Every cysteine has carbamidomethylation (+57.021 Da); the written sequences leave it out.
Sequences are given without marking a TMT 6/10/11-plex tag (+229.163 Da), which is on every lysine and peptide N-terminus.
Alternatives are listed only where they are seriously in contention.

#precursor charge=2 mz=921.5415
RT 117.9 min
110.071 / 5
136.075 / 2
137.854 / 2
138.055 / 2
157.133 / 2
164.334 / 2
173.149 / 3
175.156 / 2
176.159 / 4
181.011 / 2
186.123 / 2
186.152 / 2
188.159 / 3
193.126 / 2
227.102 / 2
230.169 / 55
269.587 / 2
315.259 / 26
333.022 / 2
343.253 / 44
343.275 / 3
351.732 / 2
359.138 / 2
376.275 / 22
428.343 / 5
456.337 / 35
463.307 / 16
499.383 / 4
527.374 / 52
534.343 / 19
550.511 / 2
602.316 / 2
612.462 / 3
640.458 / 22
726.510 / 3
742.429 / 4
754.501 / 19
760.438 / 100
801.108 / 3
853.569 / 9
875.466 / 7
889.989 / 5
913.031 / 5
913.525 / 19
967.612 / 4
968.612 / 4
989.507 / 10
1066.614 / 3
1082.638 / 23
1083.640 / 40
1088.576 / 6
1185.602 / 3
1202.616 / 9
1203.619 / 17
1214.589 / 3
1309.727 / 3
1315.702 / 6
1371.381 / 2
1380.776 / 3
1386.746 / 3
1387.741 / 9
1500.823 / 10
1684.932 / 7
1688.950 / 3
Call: IIAINVNDPEASK
Confidence: 99%
Alternative assignments: nothing close
Formula: C76[13C]8H142N18[15N]2O25
Precursor error: +1.1 ppm
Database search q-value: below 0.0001
Protein: inorganic diphosphatase (PPA2, A0ABI7ZF46)
Location: 210-222
Precursor neutral mass: 1841.068 Da
Fragment ions:
110.071 / 5 unassigned
136.075 / 2 unassigned
137.854 / 2 unassigned
138.055 / 2 unassigned
157.133 / 2 unassigned
164.334 / 2 unassigned
173.149 / 3 unassigned
175.156 / 2 unassigned
176.159 / 4 unassigned
181.011 / 2 unassigned
186.123 / 2 unassigned
186.152 / 2 unassigned
188.159 / 3 unassigned
193.126 / 2 unassigned
227.102 / 2 int(PE)
230.169 / 55 whole tag
269.587 / 2 unassigned
315.259 / 26 a1
333.022 / 2 unassigned
343.253 / 44 b1
343.275 / 3 unassigned
351.732 / 2 unassigned
359.138 / 2 unassigned
376.275 / 22 y1
428.343 / 5 a2
456.337 / 35 b2
463.307 / 16 y2
499.383 / 4 a3
527.374 / 52 b3
534.343 / 19 y3
550.511 / 2 unassigned
602.316 / 2 unassigned
612.462 / 3 a4
640.458 / 22 b4
726.510 / 3 a5
742.429 / 4 y5-H2O
754.501 / 19 b5
760.438 / 100 y5
801.108 / 3 unassigned
853.569 / 9 b6
875.466 / 7 y6
889.989 / 5 unassigned
913.031 / 5 precursor-NH3^2
913.525 / 19 unassigned
967.612 / 4 b7
968.612 / 4 b7 M+1
989.507 / 10 y7
1066.614 / 3 unassigned
1082.638 / 23 b8
1083.640 / 40 unassigned
1088.576 / 6 y8
1185.602 / 3 y9-NH3
1202.616 / 9 y9
1203.619 / 17 unassigned
1214.589 / 3 unassigned
1309.727 / 3 unassigned
1315.702 / 6 y10
1371.381 / 2 unassigned
1380.776 / 3 unassigned
1386.746 / 3 y11
1387.741 / 9 unassigned
1500.823 / 10 unassigned
1684.932 / 7 unassigned
1688.950 / 3 unassigned

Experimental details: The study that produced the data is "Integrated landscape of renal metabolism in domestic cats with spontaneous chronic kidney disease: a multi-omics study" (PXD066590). Sample origin: Felis catus. Recorded for this sample: material: kidney cortex. Proteins were subjected to digestion with trypsin. Instrument: Orbitrap Fusion Lumos.